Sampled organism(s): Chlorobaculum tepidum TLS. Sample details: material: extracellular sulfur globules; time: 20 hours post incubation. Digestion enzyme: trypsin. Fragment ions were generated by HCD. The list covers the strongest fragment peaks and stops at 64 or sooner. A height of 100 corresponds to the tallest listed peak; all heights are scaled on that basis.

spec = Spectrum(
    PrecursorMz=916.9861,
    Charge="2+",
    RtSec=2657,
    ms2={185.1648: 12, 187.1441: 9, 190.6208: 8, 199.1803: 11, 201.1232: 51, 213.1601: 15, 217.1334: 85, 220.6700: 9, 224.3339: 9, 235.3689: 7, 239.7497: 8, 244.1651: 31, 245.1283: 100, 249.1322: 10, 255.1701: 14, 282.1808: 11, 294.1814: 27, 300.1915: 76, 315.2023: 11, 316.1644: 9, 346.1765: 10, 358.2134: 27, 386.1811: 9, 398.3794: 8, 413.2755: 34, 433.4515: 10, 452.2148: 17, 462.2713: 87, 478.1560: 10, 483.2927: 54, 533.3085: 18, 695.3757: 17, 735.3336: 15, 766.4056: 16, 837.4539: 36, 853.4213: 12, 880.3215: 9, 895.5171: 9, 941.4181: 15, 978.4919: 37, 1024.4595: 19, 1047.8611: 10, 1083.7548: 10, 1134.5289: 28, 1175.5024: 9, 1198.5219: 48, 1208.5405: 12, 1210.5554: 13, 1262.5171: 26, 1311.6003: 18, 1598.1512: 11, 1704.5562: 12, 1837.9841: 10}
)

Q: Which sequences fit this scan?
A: SLVLIVDDPDAPDPAAPK
Estimated confidence: very high

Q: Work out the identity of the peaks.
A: 300.1915 b3, 483.2927 y5, 201.1232 b2, 978.4919 y10, 413.2755 b4, 244.1651 y2, 695.3757 y7, 452.2148 internal PDPAA, 766.4056 y8, 1208.5405 y12, 315.2023 y3, 282.1808 b3-H2O